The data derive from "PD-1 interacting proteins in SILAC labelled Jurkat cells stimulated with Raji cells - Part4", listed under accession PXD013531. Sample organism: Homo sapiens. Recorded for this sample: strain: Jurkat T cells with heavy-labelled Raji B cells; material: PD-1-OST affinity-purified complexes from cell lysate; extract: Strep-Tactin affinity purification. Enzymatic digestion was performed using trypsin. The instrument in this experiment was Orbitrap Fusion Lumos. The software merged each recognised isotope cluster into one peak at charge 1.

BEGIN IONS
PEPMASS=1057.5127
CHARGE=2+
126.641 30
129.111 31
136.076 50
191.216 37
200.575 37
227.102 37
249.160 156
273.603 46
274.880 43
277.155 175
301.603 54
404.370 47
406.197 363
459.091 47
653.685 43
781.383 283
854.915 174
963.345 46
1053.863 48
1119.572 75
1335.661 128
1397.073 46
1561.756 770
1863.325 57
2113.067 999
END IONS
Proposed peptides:
1) IYEFPETDDEEENK[Label:13C(6)15N(2)]LVK[Label:13C(6)15N(2)], probability 90%
PTMs: a heavy SILAC label on K14 and a heavy SILAC label on K17
Molecular formula: C81[13C]12H140N16[15N]4O35
Observed mass: 2113.011 Da
Annotation: Y immonium 136.076, internal-PE 227.102, a2+ 249.160, b2+ 277.155, b3+ 406.197, y13++ 781.383, y14++ 854.915, y11+ 1335.661, y13+ 1561.756